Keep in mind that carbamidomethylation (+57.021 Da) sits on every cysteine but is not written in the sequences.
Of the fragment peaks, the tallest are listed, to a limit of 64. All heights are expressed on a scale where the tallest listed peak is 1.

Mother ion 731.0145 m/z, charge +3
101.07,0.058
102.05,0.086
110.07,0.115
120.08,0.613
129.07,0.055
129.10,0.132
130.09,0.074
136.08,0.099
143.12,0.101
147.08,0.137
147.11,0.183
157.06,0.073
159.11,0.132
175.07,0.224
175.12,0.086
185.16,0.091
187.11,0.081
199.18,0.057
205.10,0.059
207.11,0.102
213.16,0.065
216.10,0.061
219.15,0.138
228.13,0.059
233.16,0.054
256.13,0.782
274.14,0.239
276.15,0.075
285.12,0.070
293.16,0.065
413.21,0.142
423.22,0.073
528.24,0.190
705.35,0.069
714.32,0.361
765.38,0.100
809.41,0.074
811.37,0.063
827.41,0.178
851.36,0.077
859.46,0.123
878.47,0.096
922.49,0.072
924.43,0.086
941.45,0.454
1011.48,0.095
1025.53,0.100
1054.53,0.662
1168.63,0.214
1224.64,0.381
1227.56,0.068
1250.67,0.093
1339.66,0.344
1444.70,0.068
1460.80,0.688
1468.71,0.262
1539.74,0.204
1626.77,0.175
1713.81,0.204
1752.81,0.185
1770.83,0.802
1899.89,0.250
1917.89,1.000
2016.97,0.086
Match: SSVFGSSAEDGILNIWDHEK
ID confidence: very high, 99%
Modifications: none | Monoisotopic mass: 2190.0229 Da | Share of listed intensity explained: 75% | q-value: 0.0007 | Observed mass: 2190.022 Da
Matched peaks: {"1917.89": "y(17)", "1770.83": "y(16)", "256.13": "b(3)-H2O", "1054.53": "y(8)", "120.08": "immonium F", "941.45": "y(7)", "1224.64": "y(10)", "714.32": "y(5)", "1339.66": "y(11)", "1468.71": "y(12)", "1899.89": "y(17)-H2O", "274.14": "b(3)", "175.07": "b(2)", "1539.74": "y(13)", "1713.81": "y(15)", "528.24": "y(4)", "1752.81": "y(16)-H2O", "147.11": "y(1)", "827.41": "y(6)", "1626.77": "y(14)", "413.21": "y(3)", "147.08": "a(2)", "129.10": "y(1)-H2O", "159.11": "internal SV-CO", "110.07": "immonium H", "207.11": "y(3)++", "924.43": "y(7)-NH3", "2016.97": "y(18)", "102.05": "immonium E", "187.11": "internal SV", "276.15": "y(2)", "130.09": "y(1)-NH3", "157.06": "b(2)-H2O", "228.13": "internal LN", "205.10": "internal FG"}

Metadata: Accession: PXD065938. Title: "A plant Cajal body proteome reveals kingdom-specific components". The sample under study is from Nicotiana benthamiana. The sample: material: leaf nuclear fractions and isolated Cajal bodies; extract: fluorescence-activated sorted nuclei and particles, crosslink reversed; method: label-free, Orbitrap Exploris 480, top20 HCD; pooled peak list. Protease for the digest: trypsin. Note that fragments of known charge are reported as if singly charged.